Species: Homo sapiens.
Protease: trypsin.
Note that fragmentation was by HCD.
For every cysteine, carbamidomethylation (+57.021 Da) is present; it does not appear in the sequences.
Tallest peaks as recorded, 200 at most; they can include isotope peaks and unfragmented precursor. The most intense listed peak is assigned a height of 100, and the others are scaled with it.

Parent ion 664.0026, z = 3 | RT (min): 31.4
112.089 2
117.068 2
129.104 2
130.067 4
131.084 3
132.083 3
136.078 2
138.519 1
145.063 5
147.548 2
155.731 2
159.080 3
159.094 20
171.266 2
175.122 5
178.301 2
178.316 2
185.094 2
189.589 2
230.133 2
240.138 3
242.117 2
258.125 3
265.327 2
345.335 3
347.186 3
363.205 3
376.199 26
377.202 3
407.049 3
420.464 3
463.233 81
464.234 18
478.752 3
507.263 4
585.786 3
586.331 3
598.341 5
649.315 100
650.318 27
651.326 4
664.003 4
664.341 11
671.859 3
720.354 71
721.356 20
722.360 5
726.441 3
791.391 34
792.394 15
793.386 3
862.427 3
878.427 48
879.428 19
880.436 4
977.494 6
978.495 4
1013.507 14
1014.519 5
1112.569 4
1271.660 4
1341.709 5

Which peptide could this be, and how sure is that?
SGPSLRKDGDVSAAWSGSGR (confidence 99%)

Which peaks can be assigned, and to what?
immonium R-NH3 112.089, a2 117.068, SA-CO internal 131.084, b2 145.063, SA internal 159.080, immonium W 159.094, y1 175.122, PS internal 185.094, AW-CO internal 230.133, b3 242.117, AW internal 258.125, y4 376.199, y4 isotope 377.202, y5 463.233, y5 isotope 464.234, b10^2+ 507.263, b6 598.341, y6 649.315, y6 isotope 650.318, y6 2nd isotope 651.326, prec^3+ 664.003, y7 720.354, y7 isotope 721.356, y7 2nd isotope 722.360, b7 726.441, y8 791.391, y8 isotope 792.394, y9 878.427, y9 isotope 879.428, y9 2nd isotope 880.436, y10 977.494, y10 isotope 978.495, b10 1013.507, b10 isotope 1014.519, b14 1341.709

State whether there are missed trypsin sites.
Cleavage was missed after R6 and K7, for a total of 2.

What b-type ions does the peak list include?
b2, b3, b6, b7, b10 and b14.